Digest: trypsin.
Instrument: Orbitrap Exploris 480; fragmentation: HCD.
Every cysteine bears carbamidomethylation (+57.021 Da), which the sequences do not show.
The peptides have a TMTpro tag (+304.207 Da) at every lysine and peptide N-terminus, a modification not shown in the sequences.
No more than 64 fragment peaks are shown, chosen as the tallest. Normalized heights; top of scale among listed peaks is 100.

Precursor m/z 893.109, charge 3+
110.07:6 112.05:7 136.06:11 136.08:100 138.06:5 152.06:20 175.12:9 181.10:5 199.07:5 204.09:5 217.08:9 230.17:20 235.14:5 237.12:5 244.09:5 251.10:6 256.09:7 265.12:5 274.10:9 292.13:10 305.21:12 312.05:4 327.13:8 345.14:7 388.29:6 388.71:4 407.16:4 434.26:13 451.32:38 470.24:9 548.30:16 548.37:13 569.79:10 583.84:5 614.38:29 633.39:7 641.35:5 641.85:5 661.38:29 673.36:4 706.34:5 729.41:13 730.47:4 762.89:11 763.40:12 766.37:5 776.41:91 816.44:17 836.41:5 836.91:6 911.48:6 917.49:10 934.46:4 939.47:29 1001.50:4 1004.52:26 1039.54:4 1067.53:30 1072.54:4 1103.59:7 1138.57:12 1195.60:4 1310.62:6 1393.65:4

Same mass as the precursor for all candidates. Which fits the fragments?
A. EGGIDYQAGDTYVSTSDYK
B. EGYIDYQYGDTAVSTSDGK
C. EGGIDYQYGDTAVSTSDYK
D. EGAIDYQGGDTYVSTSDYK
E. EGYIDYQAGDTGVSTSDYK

A, that is, EGGIDYQAGDTYVSTSDYK. Matched fragment ions of the b and y series: 16 for A, 3 for B, 13 for C, 11 for D and 8 for E.

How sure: 0.99
Explained peaks:
* 451.32 = y1
* 614.38 = y2
* 729.41 = y3
* 816.44 = y4
* 917.49 = y5
* 1004.52 = y6
* 1103.59 = y7
* 434.26 = b1
* 548.30 = b3
* 661.38 = b4
* 776.41 = b5
* 939.47 = b6
* 1067.53 = b7
* 1138.57 = b8
* 1195.60 = b9
* 1310.62 = b10
* 1393.65 = b11-H2O
* 633.39 = a4
* 911.48 = a6
* 1039.54 = a7
* 199.07 = DT-H2O internal
* 217.08 = DT internal
* 237.12 = TY-CO internal
* 244.09 = AGD internal
* 256.09 = GDT-H2O internal
* 265.12 = TY internal
* 274.10 = GDT internal
* 292.13 = YQ internal
* 345.14 = AGDT internal
* 407.16 = DYQ internal
* 136.08 = imm Y
* 305.21 = tag ion